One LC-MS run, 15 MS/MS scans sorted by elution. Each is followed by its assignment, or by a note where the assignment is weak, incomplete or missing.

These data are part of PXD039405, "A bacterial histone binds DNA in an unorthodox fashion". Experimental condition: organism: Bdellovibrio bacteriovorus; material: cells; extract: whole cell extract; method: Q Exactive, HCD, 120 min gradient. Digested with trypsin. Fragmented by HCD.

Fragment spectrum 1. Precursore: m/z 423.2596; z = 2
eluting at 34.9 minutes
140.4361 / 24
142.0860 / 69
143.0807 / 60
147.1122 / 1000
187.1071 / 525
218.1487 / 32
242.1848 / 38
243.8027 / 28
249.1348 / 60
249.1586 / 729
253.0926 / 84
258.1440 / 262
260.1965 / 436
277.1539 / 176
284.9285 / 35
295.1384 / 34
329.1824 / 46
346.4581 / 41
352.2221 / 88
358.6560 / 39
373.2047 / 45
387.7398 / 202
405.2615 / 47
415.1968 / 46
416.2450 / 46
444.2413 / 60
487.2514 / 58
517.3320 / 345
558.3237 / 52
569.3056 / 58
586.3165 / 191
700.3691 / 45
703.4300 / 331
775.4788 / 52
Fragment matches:
y1: 147.1122
y2-H2O: 242.1848
int TGV: 258.1440
y2: 260.1965
b4: 329.1824
int GTLT: 373.2047
b6: 487.2514
y5: 517.3320
a7: 558.3237
b7: 586.3165
Best match: GGTLTGVIK
How sure: 0.30

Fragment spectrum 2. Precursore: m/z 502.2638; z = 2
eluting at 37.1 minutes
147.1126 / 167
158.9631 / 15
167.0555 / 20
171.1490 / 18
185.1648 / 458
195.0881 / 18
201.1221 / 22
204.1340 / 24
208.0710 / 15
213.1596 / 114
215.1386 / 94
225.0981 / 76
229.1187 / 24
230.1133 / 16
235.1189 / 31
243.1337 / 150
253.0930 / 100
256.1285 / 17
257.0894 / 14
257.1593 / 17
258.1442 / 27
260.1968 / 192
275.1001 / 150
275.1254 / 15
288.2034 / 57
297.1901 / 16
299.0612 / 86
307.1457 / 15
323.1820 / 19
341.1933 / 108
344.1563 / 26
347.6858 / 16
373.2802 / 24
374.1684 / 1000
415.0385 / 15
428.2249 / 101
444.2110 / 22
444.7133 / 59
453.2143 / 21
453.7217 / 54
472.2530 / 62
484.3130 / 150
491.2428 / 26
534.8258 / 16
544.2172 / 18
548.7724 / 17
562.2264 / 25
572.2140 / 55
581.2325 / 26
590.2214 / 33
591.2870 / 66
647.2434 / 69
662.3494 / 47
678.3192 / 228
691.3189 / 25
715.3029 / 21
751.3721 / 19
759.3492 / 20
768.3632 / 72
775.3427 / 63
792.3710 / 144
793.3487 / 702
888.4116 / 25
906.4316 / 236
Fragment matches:
y1: 147.1126
a2: 185.1648
y2: 204.1340
b2: 213.1596
y3-H2O: 323.1820
y3: 341.1933
y4: 428.2249
Best match: VLESFSHGK
How sure: 0.55

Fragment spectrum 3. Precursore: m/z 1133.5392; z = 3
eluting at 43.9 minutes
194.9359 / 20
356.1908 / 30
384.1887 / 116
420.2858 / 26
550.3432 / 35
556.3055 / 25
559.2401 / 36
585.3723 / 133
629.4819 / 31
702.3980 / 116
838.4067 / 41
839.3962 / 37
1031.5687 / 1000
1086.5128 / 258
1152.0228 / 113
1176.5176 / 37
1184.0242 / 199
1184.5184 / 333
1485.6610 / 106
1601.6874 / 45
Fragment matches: none made
Best match: no confident match

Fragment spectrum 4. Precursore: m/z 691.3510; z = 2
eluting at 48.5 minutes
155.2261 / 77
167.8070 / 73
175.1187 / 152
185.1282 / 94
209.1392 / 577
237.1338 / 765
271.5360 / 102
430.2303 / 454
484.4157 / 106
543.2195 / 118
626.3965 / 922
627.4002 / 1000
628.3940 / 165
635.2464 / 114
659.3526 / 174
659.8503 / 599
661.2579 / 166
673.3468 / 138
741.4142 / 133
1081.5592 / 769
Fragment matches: none made
Best match: unknown

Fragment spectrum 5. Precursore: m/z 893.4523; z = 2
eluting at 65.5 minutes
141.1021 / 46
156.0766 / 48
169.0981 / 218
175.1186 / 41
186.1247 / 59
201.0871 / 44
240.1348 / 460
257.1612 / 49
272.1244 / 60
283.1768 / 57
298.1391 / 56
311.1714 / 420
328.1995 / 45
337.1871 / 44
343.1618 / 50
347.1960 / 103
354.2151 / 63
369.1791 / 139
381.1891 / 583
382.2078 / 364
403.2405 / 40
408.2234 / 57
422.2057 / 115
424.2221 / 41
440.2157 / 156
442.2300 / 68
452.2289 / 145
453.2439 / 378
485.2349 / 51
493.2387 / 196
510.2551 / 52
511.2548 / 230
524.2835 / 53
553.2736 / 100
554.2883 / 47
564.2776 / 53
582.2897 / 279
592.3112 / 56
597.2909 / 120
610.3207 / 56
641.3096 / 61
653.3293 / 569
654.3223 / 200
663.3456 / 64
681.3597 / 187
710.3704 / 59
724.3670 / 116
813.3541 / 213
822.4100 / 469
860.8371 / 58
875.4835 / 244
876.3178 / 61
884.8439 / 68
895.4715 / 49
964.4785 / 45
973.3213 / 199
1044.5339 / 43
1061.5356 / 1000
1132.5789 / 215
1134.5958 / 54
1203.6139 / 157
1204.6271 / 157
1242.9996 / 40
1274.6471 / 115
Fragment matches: none made
Best match: no confident match

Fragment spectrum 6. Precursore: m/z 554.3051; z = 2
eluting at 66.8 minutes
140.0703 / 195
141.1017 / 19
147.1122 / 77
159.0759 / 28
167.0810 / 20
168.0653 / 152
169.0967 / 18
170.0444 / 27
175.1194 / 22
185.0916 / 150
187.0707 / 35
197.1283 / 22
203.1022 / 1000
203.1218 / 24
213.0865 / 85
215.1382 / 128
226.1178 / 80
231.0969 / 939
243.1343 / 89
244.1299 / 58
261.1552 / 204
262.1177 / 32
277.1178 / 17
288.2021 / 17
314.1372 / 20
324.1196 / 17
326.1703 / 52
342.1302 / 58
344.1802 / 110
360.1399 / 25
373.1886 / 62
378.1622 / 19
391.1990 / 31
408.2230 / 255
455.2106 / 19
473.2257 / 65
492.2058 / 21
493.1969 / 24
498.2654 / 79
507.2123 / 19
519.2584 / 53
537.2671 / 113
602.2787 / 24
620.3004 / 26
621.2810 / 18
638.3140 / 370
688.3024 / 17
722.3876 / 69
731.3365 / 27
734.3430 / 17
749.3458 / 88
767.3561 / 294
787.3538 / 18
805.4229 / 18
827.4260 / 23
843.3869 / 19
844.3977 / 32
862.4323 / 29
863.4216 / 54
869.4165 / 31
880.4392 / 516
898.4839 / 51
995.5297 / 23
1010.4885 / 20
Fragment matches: none made
Best match: none found

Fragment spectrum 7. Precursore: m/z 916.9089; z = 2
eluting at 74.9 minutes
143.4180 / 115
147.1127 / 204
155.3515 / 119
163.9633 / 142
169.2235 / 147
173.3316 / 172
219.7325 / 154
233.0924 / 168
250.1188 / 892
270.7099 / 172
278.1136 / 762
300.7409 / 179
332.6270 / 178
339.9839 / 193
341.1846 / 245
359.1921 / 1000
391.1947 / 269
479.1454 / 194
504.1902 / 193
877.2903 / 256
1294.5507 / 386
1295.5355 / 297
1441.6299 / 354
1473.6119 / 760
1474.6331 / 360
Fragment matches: none made
Best match: not identified

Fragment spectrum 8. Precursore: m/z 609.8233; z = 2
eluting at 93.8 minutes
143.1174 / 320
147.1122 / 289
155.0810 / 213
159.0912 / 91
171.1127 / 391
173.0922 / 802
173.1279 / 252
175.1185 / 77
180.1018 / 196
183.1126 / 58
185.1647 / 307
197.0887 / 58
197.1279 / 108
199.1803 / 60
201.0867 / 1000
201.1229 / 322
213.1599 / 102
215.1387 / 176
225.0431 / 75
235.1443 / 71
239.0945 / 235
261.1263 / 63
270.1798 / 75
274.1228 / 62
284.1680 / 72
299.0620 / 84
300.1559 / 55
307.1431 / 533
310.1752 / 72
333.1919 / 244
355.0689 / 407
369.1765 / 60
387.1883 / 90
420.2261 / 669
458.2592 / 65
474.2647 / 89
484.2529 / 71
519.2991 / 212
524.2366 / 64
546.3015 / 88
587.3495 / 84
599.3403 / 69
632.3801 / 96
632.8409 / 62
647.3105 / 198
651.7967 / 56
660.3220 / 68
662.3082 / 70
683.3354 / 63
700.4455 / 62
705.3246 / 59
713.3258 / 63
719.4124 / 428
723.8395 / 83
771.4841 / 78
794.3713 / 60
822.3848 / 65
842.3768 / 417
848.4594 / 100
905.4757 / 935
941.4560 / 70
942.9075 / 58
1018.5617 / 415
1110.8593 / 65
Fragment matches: none made
Best match: unidentified

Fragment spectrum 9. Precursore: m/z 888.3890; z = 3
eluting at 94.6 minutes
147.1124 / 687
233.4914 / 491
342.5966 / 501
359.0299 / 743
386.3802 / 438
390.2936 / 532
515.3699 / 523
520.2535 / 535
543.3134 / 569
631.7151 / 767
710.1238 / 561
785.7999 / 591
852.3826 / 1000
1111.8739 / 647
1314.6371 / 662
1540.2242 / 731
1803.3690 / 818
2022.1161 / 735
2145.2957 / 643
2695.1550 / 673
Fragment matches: none made
Best match: unassigned

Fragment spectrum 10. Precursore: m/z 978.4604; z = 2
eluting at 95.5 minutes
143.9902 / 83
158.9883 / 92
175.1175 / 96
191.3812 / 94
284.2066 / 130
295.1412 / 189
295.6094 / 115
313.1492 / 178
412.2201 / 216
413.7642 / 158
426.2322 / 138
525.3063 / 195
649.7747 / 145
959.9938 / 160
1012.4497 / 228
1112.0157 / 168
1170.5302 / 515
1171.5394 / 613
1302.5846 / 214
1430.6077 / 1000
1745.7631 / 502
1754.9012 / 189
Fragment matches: none made
Best match: no reliable match

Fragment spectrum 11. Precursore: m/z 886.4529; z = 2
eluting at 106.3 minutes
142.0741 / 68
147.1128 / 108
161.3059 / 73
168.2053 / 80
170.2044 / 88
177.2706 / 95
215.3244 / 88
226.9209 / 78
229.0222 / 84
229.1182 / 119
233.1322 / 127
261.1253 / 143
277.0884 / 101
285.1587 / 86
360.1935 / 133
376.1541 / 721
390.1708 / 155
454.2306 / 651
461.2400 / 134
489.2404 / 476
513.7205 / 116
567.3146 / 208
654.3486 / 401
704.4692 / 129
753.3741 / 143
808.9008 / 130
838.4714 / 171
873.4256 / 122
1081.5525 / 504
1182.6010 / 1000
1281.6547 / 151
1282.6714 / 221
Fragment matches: none made
Best match: no reliable match
Part of the spectrum fits: VEM[Oxidation]LVTGGEALSIGYSK, charge 2, m/z 885.45; its peaks: y1 147.1128, b2 229.1182, b3 376.1541, y4 454.2306, b4 489.2404, y5 567.3146, y6 654.3486, y8 838.4714, y11 1081.5525, y12 1182.6010

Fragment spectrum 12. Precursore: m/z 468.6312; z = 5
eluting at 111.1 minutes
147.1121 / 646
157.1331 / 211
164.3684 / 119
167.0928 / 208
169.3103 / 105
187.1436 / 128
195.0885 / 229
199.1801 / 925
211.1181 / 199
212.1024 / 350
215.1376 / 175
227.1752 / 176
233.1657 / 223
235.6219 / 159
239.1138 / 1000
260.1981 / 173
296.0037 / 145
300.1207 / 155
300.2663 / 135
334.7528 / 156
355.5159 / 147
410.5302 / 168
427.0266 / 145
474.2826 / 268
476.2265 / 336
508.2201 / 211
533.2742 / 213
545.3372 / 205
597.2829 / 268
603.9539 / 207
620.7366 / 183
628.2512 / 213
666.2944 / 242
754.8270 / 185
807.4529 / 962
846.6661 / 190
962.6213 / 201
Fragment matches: none made
Best match: no peptide assigned

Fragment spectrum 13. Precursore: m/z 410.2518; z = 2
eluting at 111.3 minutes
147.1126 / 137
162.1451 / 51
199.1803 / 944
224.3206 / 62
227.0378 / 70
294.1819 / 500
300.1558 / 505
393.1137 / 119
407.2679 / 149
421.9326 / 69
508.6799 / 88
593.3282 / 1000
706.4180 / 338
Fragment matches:
y1: 147.1126
a2: 199.1803
y2: 294.1819
int IGE: 300.1558
y3: 407.2679
y5: 593.3282
y6: 706.4180
Best match: LIGEIFK
How sure: 0.85
Matched intensity: 89% | Cleavages seen: 5 of 6

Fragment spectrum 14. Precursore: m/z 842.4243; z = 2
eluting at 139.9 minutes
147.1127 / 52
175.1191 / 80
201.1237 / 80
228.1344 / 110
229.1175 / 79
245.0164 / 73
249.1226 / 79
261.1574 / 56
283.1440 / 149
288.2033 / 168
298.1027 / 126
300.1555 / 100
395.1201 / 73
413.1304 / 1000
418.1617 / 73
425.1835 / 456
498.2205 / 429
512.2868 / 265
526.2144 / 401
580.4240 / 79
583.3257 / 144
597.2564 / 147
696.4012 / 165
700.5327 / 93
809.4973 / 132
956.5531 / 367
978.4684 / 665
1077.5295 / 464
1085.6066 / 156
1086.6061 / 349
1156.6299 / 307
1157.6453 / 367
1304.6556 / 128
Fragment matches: none made
Best match: unassigned

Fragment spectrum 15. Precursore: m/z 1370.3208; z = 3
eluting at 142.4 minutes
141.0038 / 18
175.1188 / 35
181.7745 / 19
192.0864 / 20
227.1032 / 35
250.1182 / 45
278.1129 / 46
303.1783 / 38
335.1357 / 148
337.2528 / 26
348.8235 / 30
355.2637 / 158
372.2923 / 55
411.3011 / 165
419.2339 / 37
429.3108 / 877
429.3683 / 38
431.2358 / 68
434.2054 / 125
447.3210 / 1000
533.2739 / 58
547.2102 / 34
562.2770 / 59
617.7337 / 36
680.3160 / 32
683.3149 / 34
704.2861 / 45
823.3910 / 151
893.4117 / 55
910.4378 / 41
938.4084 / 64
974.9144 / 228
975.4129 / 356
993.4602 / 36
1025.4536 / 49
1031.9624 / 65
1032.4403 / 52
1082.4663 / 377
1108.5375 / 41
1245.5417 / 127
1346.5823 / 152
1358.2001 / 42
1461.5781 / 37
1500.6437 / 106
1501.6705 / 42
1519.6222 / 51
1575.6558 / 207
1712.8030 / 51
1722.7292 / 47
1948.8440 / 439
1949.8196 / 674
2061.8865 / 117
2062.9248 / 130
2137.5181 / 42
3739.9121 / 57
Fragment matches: none made
Best match: unknown